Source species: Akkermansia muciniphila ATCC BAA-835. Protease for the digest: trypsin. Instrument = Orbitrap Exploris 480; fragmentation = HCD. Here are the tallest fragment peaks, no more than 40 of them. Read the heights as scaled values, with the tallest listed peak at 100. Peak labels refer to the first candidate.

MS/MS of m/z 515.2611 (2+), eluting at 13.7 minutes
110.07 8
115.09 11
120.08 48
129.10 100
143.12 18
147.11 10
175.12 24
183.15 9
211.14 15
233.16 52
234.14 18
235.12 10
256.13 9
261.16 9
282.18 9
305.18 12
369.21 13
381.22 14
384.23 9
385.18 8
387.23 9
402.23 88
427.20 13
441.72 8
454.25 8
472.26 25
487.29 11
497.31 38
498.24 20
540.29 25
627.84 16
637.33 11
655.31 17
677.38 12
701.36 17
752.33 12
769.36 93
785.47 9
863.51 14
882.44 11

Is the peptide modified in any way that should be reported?
None to report.

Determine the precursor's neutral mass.
Neutral mass = 2 × (m/z − 1.00728) = 1028.508 Da.

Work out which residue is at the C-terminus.
Arginine, symbol R.

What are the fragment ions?
110.07	imm(H)
120.08	imm(F)
175.12	y1+
233.16	a2+
261.16	b2+
385.18	y6++
427.20	y3+
441.72	y7++
540.29	y4+
655.31	y5+
752.33	y6-NH3+
769.36	y6+
882.44	y7+

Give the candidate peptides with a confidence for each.
FINDLHDR
P(correct): 0.99

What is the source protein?
oligopeptidase A (Amuc_2167, B2UPU6), residues 298 to 305.

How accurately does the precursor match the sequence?
The computed m/z is 515.2592; the error is therefore +3.6 ppm.

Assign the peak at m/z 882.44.
Ion y7+ is the peak at m/z 882.44: the last 7 residues (INDLHDR), charge 1+.

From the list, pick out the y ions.
y1, y3, y4, y5, y6 and y7.